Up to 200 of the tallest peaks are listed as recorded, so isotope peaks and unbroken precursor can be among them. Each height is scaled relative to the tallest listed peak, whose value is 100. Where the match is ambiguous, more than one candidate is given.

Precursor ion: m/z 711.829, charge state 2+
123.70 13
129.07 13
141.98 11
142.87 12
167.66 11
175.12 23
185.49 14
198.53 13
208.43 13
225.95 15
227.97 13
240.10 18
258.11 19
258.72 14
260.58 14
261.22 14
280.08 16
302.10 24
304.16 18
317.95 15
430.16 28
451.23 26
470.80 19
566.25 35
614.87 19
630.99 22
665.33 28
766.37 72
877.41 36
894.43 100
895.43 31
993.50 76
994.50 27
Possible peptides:
1. GDEQVQTVDFER, probability 99%
Modifications: none | Chemical formula: C59H91N17O24 | Share of listed intensity explained: 68% | Bonds covered: 9 of 11 | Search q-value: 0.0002 | Protein: Elongation factor P-like protein (THSYN_28025, A0A2K8UFR8) | Precursor neutral mass: 1421.643 Da
What each peak is:
175.12 → y1+
304.16 → y2+
451.23 → y3+
566.25 → y4+
665.33 → y5+
766.37 → y6+
894.43 → y7+
993.50 → y8+
302.10 → b3+
430.16 → b4+
877.41 → y7-NH3+
240.10 → int. EQ-H2O
258.11 → int. EQ
895.43 → y7+ 13C
994.50 → y8+ 13C

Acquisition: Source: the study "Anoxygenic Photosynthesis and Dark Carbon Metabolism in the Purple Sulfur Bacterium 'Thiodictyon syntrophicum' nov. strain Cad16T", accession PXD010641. Material from Candidatus Thiodictyon syntrophicum str. Cad16 was analysed. Conditions of this sample: strain: Cad16T; genome: GCA_002813775.1; material: cells from in situ dialysis bag culture; medium: autotrophic Pfennig's medium II; setting: Lake Cadagno chemocline, in situ. The digest was prepared with trypsin. Spectra were acquired by HCD fragmentation; the instrument was Q Exactive.